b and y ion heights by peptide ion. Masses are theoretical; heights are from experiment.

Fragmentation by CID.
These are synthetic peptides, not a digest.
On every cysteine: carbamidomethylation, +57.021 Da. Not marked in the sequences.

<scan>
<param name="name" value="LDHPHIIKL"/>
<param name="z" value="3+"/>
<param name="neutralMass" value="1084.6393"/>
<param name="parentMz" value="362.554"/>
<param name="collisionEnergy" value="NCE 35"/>
<mzs>132.102 187.144 229.118 232.119 243.686 260.197 300.648 312.216 360.742 366.177 373.281 413.732 429.271 463.230 477.780 486.785 600.289 623.424 713.373 720.477 826.457</mzs>
<intensities>6 1 16 1 10 7 12 7 1 1 17 2 74 1 27 100 7 6 3 7 2</intensities>
<annotation>"y1" "y3++" "b2" "b4++" "y4++" "y2" "b5++" "y5++" "y6++" "b3" "y3" "b7++" "y7++" "b4" "b8++" "y8++" "b5" "y5" "b6" "y6" "b7"</annotation>
</scan>

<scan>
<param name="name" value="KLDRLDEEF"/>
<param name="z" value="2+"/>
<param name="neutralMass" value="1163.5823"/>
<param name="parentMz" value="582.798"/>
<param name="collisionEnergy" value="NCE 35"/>
<mzs>166.086 242.186 257.161 295.129 313.703 357.213 371.216 424.171 435.738 500.259 513.314 518.751 539.198 626.398 652.282 741.425 808.384 870.468 923.411 999.511 1036.495</mzs>
<intensities>4 2 1 2 1 8 12 3 10 100 5 1 1 6 1 40 14 18 21 14 29</intensities>
<annotation>"y1" "b2" "b4++" "y2" "b5++" "b3" "b6++" "y3" "b7++" "b8++" "b4" "y8++" "y4" "b5" "y5" "b6" "y6" "b7" "y7" "b8" "y8"</annotation>
</scan>

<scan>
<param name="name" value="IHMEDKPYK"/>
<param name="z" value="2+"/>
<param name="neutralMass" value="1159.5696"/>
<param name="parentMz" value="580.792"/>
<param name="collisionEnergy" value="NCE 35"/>
<mzs>251.150 256.120 268.166 310.176 382.191 390.200 407.229 426.208 455.721 507.739 511.233 524.250 535.324 626.260 650.351 754.355 779.393 851.408 910.434 1014.471 1047.493</mzs>
<intensities>41 1 1 3 25 2 11 3 2 9 14 60 42 35 9 9 38 1 100 15 1</intensities>
<annotation>"b2" "b4++" "y4++" "y2" "b3" "y6++" "y3" "b7++" "y7++" "b8++" "b4" "y8++" "y4" "b5" "y5" "b6" "y6" "b7" "y7" "b8" "y8"</annotation>
</scan>

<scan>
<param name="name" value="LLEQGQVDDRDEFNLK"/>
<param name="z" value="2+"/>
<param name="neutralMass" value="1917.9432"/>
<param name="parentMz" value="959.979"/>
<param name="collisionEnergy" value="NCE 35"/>
<mzs>356.218 374.240 484.277 518.757 521.308 541.298 576.270 635.307 650.351 669.357 689.833 699.828 718.344 765.378 768.425 782.374 830.384 846.895 883.452 886.926 903.437 921.479 998.479 1036.506 1151.533 1154.580 1250.601 1269.607 1378.660 1398.650 1435.681 1545.718 1563.740 1659.761 1692.782 1772.845 1805.866</mzs>
<intensities>6 14 9 3 29 5 1 6 60 8 2 7 21 19 14 47 40 65 30 43 29 100 23 94 37 20 28 96 6 50 29 28 4 27 4 13 1</intensities>
<annotation>"b3" "y3" "b4" "y8++" "y4" "b5" "y9++" "b11++" "y5" "b6" "y11++" "b12++" "y12++" "y6" "b7" "y13++" "b14++" "y14++" "b8" "b15++" "y15++" "y7" "b9" "y8" "y9" "b10" "y10" "b11" "y11" "b12" "y12" "b13" "y13" "b14" "y14" "b15" "y15"</annotation>
</scan>

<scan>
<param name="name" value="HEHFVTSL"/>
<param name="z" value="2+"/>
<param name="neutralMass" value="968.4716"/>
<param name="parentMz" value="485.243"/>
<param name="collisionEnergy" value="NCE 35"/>
<mzs>219.134 267.109 276.122 320.182 325.656 352.192 376.180 404.168 416.714 419.696 551.236 566.318 650.305 703.377 751.352 832.420 838.384</mzs>
<intensities>37 3 5 33 23 1 48 6 1 80 19 4 100 2 37 2 6</intensities>
<annotation>"y2" "b2" "b4++" "y3" "b5++" "y6++" "b6++" "b3" "y7++" "b7++" "b4" "y5" "b5" "y6" "b6" "y7" "b7"</annotation>
</scan>

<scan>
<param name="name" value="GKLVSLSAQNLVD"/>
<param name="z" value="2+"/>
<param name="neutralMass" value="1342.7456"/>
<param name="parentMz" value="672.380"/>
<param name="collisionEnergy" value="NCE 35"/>
<mzs>233.113 299.208 343.216 346.197 398.276 460.240 485.308 499.785 556.327 588.299 598.392 605.861 643.869 659.336 685.424 746.368 756.461 859.452 884.520 946.484 998.563 1045.552 1111.647 1158.636 1210.715</mzs>
<intensities>12 4 1 3 46 7 14 12 71 27 82 100 22 10 19 50 18 14 27 57 18 5 71 8 1</intensities>
<annotation>"y2" "b3" "b7++" "y3" "b4" "y4" "b5" "b10++" "b11++" "y5" "b6" "b12++" "y12++" "y6" "b7" "y7" "b8" "y8" "b9" "y9" "b10" "y10" "b11" "y11" "b12"</annotation>
</scan>

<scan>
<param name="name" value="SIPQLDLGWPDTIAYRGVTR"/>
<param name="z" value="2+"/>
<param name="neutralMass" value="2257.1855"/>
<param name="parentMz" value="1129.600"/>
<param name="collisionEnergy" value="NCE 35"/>
<mzs>375.235 426.235 432.257 539.319 576.312 588.358 624.838 654.346 717.878 751.421 767.430 802.931 822.458 824.451 860.444 935.542 942.486 981.016 992.020 1010.531 1036.590 1151.617 1222.610 1248.670 1323.658 1434.749 1436.742 1491.770 1507.779 1604.854 1670.842 1719.881 1826.944 1883.965 1983.033</mzs>
<intensities>1 1 3 1 1 1 4 1 1 1 1 100 1 2 3 2 1 1 1 4 37 1 2 4 1 1 1 1 1 2 1 1 1 1 1</intensities>
<annotation>"y3" "b4" "y4" "b5" "y10++" "y5" "y11++" "b6" "y12++" "y6" "b7" "y14++" "y7" "b8" "y15++" "y8" "b17++" "y17++" "b18++" "b9" "y9" "y10" "b11" "y11" "b12" "y12" "b13" "y13" "b14" "y14" "b15" "y15" "b16" "b17" "b18"</annotation>
</scan>

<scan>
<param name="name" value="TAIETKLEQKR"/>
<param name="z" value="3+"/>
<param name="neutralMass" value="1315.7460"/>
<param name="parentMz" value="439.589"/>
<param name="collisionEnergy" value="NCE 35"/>
<mzs>152.111 173.092 175.119 216.140 280.661 286.176 303.214 322.684 337.203 379.226 401.251 415.219 431.272 451.775 507.777 516.266 516.296 560.315 571.824 572.838 608.356 644.361 673.399 757.445 801.494 886.488 902.542 1014.547</mzs>
<intensities>1 12 3 1 1 3 1 1 1 1 2 2 8 14 13 26 26 1 1 100 7 1 1 1 1 1 1 1</intensities>
<annotation>"y2++" "b2" "y1" "y3++" "y4++" "b3" "y2" "b6++" "y5++" "b7++" "y6++" "b4" "y3" "y7++" "b9++" "b5" "y8++" "y4" "b10++" "y9++" "y10++" "b6" "y5" "b7" "y6" "b8" "y7" "b9"</annotation>
</scan>

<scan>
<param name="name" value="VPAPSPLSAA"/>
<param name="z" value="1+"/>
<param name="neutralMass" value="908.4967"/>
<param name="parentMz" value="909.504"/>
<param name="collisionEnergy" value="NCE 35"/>
<mzs>268.166 361.208 365.218 452.250 458.261 545.293 549.303 642.346 662.387 713.383 749.419 810.436 820.456</mzs>
<intensities>1 1 1 15 55 7 1 100 29 27 10 33 54</intensities>
<annotation>"b3" "y4" "b4" "b5" "y5" "y6" "b6" "y7" "b7" "y8" "b8" "y9" "b9"</annotation>
</scan>